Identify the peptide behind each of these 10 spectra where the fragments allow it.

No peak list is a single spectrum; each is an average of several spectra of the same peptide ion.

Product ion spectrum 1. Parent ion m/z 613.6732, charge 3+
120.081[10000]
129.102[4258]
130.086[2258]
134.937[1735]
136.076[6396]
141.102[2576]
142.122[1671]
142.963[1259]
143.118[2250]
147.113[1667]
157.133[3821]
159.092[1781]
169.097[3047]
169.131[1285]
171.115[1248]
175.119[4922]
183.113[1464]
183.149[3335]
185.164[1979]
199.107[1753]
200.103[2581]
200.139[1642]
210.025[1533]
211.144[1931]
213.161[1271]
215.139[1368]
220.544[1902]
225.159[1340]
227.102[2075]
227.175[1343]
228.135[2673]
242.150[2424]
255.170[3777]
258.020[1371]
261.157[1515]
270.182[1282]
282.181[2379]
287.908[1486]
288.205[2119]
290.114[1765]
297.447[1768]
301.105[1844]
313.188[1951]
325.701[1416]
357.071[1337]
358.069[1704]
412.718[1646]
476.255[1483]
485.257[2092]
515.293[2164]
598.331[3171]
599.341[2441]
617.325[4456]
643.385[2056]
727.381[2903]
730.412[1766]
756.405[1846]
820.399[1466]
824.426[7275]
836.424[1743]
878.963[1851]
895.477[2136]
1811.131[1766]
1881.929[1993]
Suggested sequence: LALEGYLAIAPELYFR (90%)
PTMs: none | Molecular formula: C89H135N19O23 | Share of listed intensity explained: 33% | Bonds covered: 6 of 15 | Stretches of unproven order: L1-I9, Y14-F15
Fragment assignments:
120.081 → F immonium
136.076 → Y immonium
157.133 → a2
175.119 → y1
282.181 → internal-IAP
412.718 → y6^2
485.257 → y3
598.331 → y4
599.341 → y4 13C
727.381 → y5
824.426 → y6
895.477 → y7

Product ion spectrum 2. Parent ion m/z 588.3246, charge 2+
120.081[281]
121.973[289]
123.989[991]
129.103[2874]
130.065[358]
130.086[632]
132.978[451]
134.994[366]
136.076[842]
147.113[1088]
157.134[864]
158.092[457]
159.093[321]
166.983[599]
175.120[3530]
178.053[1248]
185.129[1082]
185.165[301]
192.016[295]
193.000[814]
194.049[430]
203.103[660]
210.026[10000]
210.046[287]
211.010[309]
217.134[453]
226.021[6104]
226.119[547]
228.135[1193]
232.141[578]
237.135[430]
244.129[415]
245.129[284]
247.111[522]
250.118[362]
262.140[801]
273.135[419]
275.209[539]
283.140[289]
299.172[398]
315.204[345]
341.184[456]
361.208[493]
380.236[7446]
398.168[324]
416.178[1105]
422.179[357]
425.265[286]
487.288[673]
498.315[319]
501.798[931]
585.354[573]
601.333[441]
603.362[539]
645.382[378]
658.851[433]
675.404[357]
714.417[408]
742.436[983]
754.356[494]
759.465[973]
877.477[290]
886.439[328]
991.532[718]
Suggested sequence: LANYLNPDKK (90%)
PTMs: none | Molecular formula: C53H86N14O16 | Share of listed intensity explained: 17% | Bonds covered: 7 of 9 | Stretches of unproven order: L1-A2, P7-D8
Fragment assignments:
129.103 → y1-H2O
130.086 → y1-NH3
136.076 → Y immonium
147.113 → y1
157.134 → a2
185.129 → b2
275.209 → y2
299.172 → b3
487.288 → y4
601.333 → y5
714.417 → y6
877.477 → y7
991.532 → y8

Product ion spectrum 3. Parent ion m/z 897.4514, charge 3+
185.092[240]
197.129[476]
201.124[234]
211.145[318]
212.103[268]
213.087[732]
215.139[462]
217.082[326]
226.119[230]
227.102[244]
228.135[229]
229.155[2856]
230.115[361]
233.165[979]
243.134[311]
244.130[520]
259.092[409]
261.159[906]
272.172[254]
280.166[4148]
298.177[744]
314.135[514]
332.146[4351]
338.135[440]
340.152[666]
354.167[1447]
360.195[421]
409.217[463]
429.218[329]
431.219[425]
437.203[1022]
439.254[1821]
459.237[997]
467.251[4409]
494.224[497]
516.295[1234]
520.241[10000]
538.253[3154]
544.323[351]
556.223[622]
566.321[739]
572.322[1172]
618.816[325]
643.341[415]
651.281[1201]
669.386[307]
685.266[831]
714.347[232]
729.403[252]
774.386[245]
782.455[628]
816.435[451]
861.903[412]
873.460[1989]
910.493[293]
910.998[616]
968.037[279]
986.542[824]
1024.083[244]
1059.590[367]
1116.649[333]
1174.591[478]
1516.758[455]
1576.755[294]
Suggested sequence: LFVTSNFHLDPSSMQLGSNVPFPR (90%)
PTMs: none | Molecular formula: C122H184N32O35S | Share of listed intensity explained: 14% | Bonds covered: 9 of 23 | Stretches of unproven order: L1-F2, V3-D10, P11-M14, N19-V20, P21-F22, P23-R24
Fragment assignments:
233.165 → a2
261.159 → b2
272.172 → y2
516.295 → y4
714.347 → b13-H2O^2
729.403 → y6
816.435 → y7
873.460 → y8
986.542 → y9
1174.591 → b10
1516.758 → y14
1576.755 → b14

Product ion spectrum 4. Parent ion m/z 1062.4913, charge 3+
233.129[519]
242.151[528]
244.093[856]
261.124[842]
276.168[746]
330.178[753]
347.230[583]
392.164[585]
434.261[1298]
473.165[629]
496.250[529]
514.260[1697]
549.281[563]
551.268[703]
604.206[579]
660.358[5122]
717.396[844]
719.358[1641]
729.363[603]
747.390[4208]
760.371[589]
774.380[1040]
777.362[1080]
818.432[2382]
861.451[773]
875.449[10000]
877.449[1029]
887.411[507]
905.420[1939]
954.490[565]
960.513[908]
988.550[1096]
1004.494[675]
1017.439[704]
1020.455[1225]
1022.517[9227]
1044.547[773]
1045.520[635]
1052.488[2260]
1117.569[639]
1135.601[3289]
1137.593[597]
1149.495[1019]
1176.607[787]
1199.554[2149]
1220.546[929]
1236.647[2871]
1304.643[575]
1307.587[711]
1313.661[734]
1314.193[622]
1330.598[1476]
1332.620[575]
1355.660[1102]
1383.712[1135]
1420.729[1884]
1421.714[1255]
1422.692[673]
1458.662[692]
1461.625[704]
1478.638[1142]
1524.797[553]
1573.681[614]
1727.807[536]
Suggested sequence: KSNPSPYMFFMQDNDFTLFGASPESSLK (99%)
PTMs: none | Molecular formula: C144H209N33O45S2 | Share of listed intensity explained: 65% | Bonds covered: 19 of 27 | Stretches of unproven order: K1-N3, P4-S5, P6-Y7, N14-D15, P23-E24, S26-K28
Fragment assignments:
233.129 → internal-PY-CO
244.093 → internal-QD
261.124 → internal-PY
330.178 → b3
347.230 → y3
392.164 → internal-PYM
434.261 → y4
473.165 → internal-QDND
496.250 → b5-H2O
514.260 → b5
660.358 → y6
747.390 → y7
774.380 → b7
818.432 → y8
875.449 → y9
887.411 → b8-H2O
905.420 → b8
1022.517 → y10
1052.488 → b9
1135.601 → y11
1199.554 → b10
1236.647 → y12
1330.598 → b11
1383.712 → y13
1458.662 → b12
1573.681 → b13
1727.807 → y16

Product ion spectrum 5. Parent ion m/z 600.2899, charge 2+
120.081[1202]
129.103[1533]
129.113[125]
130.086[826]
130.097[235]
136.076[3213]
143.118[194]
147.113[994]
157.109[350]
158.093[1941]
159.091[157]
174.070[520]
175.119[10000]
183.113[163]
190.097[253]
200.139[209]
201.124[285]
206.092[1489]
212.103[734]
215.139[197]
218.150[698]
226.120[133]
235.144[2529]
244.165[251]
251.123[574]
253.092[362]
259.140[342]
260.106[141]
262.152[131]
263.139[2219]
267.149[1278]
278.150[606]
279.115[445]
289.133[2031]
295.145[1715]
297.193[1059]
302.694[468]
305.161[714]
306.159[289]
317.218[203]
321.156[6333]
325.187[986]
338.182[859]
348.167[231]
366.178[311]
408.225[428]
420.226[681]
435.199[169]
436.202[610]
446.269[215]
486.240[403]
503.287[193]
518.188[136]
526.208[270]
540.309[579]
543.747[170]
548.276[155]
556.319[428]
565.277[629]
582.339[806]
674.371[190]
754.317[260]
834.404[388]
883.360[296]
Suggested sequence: LDHC[Carbamidomethyl]VEEVAK (90%)
PTMs: carbamidomethylation on C4 | Molecular formula: C50H82N14O18S | Share of listed intensity explained: 14% | Bonds covered: 8 of 9 | Stretches of unproven order: V5-E6
Fragment assignments:
129.103 → y1-H2O
130.086 → y1-NH3
147.113 → y1
200.139 → y2-H2O
201.124 → a2
218.150 → y2
317.218 → y3
338.182 → a3
348.167 → b3-H2O
366.178 → b3
486.240 → y8^2
526.208 → b4
543.747 → y9^2
674.371 → y6
754.317 → b6
834.404 → y7
883.360 → b7

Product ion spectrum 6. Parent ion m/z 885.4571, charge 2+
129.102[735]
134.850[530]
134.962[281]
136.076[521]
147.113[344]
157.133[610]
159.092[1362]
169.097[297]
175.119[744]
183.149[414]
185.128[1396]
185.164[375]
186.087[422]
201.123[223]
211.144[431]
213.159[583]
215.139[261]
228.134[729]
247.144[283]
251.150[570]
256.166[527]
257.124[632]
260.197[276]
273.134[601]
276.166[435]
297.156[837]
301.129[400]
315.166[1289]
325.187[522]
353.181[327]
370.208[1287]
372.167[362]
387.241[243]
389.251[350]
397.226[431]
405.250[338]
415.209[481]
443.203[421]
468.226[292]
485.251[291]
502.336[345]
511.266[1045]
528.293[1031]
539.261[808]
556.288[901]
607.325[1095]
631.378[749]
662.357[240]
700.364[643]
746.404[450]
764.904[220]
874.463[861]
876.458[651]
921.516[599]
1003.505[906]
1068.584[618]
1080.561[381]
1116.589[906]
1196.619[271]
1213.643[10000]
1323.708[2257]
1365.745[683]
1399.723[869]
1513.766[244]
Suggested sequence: LAAN[Deamidated]WPLEQDELLTR (99%)
PTMs: deamidation on N4 | Molecular formula: C79H124N20O26 | Share of listed intensity explained: 54% | Bonds covered: 13 of 14 | Stretches of unproven order: L1-A2
Fragment assignments:
157.133 → a2
159.092 → W immonium
175.119 → y1
183.149 → internal-PL-CO
185.128 → b2
211.144 → internal-PL
215.139 → internal-LT
256.166 → b3
276.166 → y2
353.181 → b4-H2O
389.251 → y3
397.226 → internal-WPL
502.336 → y4
539.261 → b5-H2O
607.325 → y10^2
631.378 → y5
700.364 → y11^2
746.404 → y6
874.463 → y7
876.458 → p-H2O^2
1003.505 → y8
1116.589 → y9
1196.619 → y10-NH3
1213.643 → y10
1399.723 → y11

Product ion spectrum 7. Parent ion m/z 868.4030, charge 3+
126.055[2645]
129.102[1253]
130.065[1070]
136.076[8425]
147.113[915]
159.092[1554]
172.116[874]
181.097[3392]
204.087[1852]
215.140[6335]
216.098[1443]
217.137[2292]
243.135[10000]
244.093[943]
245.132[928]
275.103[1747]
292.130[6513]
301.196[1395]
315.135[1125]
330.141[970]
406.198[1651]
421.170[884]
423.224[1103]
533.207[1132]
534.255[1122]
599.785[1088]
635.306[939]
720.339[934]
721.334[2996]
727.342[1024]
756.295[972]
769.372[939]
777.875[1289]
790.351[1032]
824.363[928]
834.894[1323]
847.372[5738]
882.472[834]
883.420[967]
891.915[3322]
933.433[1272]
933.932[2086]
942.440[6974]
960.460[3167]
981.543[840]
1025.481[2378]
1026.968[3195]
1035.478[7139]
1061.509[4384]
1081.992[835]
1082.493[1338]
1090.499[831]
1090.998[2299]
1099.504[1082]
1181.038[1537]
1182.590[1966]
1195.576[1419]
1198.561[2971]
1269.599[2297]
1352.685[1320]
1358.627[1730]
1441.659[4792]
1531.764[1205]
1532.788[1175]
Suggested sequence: LEYQWTNNIGDAHTIGTRPDNGM (99%)
PTMs: none | Molecular formula: C111H167N33O38S | Share of listed intensity explained: 70% | Bonds covered: 15 of 22 | Stretches of unproven order: L1-E2, G10-D11, T17-R18, P19-M23
Fragment assignments:
136.076 → Y immonium
159.092 → W immonium
215.140 → a2
216.098 → internal-TN
243.135 → b2
244.093 → internal-GDA
292.130 → internal-YQ
330.141 → internal-TNN
406.198 → b3
421.170 → internal-EYQ
533.207 → y5
534.255 → b4
599.785 → y11^2
635.306 → y12^2
720.339 → b5
721.334 → y14^2
777.875 → y15^2
790.351 → y7
834.894 → y16^2
847.372 → y8
891.915 → y17^2
933.433 → y18-H2O^2
933.932 → y18-NH3^2
942.440 → y18^2
960.460 → y9
1035.478 → y19^2
1061.509 → y10
1090.499 → y20-H2O^2
1090.998 → y20-NH3^2
1099.504 → y20^2
1181.038 → y21^2
1198.561 → y11
1269.599 → y12
1441.659 → y14

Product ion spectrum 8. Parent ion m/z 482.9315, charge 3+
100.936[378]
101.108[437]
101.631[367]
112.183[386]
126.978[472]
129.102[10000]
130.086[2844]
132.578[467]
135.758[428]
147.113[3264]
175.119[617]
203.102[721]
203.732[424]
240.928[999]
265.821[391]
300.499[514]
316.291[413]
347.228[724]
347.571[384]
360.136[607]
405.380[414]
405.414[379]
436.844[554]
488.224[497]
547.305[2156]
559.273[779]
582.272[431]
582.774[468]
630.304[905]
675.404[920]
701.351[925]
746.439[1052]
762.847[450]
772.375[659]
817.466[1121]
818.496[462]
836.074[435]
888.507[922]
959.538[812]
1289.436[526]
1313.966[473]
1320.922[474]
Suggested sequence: KTEEAAAAKAETVK (99%)
PTMs: none | Molecular formula: C61H107N17O23 | Share of listed intensity explained: 70% | Bonds covered: 8 of 13 | Stretches of unproven order: K1-E4, A10-E11, T12-V13
Fragment assignments:
101.108 → a1
129.102 → y1-H2O
130.086 → y1-NH3
147.113 → y1
347.228 → y3
360.136 → internal-TEE
488.224 → b4
547.305 → y5
559.273 → b5
630.304 → b6
675.404 → y6
701.351 → b7
746.439 → y7
772.375 → b8
817.466 → y8
888.507 → y9
959.538 → y10

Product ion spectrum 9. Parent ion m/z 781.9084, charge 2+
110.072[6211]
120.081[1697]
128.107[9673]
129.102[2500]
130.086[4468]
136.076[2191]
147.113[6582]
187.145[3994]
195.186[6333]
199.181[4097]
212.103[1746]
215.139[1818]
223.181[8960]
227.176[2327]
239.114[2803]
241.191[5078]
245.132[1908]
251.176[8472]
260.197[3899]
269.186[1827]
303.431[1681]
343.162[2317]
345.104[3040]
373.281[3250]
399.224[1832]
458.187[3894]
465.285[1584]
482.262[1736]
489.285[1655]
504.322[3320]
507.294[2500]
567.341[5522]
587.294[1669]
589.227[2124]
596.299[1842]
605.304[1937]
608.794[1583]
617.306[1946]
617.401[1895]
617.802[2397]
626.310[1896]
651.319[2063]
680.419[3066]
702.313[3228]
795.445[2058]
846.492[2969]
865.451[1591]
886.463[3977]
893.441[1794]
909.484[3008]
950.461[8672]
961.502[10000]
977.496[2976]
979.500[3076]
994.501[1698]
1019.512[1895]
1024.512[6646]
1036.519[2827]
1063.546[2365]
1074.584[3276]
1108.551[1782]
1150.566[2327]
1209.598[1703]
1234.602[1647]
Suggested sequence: LGLDTLGIETVERM[Oxidation] (90%)
PTMs: oxidation on M14 | Molecular formula: C66H115N17O24S | Share of listed intensity explained: 11% | Bonds covered: 5 of 13 | Stretches of unproven order: L1-D4, I8-E9, T10-M14
Fragment assignments:
399.224 → b4
482.262 → b5-H2O
651.319 → y5
886.463 → y8-CH4SO
893.441 → y7
950.461 → y8
1063.546 → y9

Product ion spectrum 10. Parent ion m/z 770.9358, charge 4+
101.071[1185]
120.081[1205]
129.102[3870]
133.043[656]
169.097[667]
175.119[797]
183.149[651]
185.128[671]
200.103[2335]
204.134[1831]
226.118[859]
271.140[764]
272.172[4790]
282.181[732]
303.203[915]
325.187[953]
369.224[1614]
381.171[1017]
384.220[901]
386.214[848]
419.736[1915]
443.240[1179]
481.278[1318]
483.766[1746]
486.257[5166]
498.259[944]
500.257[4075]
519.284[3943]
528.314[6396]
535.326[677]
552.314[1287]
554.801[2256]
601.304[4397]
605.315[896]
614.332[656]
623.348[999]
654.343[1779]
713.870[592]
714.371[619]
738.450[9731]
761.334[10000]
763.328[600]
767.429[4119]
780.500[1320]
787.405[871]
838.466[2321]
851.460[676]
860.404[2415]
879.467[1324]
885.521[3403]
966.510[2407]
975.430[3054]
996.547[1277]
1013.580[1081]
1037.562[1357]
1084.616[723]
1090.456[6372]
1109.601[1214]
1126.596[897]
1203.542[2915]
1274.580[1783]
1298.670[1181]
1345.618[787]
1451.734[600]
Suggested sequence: KLLATLLLNQTNPVDLSSLHQQNAVPPR (60%); alternatively anything else (40%)
Fragment assignments:
101.071 → Q immonium
175.119 → y1
272.172 → y2
369.224 → y3
767.429 → b21^3
879.467 → y16^2

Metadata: This sample is of Escherichia coli origin. Fragmentation mode: HCD.